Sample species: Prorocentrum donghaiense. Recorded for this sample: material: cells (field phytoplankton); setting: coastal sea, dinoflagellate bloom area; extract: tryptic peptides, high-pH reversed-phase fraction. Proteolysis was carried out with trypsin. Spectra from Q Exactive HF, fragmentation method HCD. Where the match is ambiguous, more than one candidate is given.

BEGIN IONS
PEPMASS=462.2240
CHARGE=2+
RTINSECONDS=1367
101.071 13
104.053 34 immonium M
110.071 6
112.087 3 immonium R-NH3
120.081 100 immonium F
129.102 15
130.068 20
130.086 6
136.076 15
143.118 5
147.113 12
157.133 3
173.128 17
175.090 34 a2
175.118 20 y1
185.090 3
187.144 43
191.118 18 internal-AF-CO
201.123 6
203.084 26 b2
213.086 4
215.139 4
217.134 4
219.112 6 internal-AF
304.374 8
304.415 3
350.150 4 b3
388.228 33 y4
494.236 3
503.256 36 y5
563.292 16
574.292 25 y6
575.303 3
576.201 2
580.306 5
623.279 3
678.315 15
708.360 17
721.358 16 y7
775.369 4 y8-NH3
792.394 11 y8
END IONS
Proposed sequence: MAFAN[Deamidated]GVGR (prob. 99%)
Modified residues: deamidation on N5 | Chemical formula: C39H62N12O12S | Error: +0.4 ppm | Bond coverage: 6 of 8 | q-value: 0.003 | Protein: phosphoglucomutase (alpha-D-glucose-1,6-bisphosphate-dependent) (PCOR1329_LOCUS81938, A0ABN9Y2K1) | Protein positions: 84-92